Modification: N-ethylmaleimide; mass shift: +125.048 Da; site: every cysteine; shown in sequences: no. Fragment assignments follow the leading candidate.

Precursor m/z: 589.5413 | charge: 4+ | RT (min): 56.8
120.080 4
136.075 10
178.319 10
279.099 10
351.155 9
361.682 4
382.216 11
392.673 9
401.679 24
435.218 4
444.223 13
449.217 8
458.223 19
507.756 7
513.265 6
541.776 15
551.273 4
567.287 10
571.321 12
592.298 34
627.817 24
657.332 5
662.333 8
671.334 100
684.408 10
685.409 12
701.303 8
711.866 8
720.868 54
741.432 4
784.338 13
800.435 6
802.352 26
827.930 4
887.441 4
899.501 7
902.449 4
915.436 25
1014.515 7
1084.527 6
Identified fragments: 120.08 immonium F, 136.08 immonium Y, 279.10 int(YD), 351.16 b_5++, 382.22 y_6++, 392.67 b_6-H2O++, 401.68 b_6++, 444.22 b_12+++, 449.22 b_7-H2O++, 458.22 b_7++, 507.76 b_8++, 513.27 y_8++, 541.78 y_9++, 551.27 b_9++, 592.30 y_10++, 627.82 y_11++, 662.33 y_12-H2O++, 671.33 y_12++, 701.30 b_5, 711.87 y_13-H2O++, 720.87 y_13++, 784.34 b_6-H2O, 802.35 b_6, 827.93 y_15++, 887.44 a_7, 915.44 b_7
Match: HREYDTIVSATGFDTSFRPR
Assignment confidence: 90%
Runners-up: n/a
Chemical formula: C103H155N31O33
Theoretical neutral mass: 2354.1404 Da
Explained intensity: 82%
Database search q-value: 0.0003
Observed mass: 2354.136 Da

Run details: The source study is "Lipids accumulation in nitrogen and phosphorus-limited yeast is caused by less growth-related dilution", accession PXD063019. Organisms in this study: Yarrowia lipolytica and Rhodotorula toruloides. Sample details: strain: IFO0880; material: cells; method: label-free data-dependent acquisition, Orbitrap Fusion Lumos. Digested with trypsin. Dissociation method: HCD.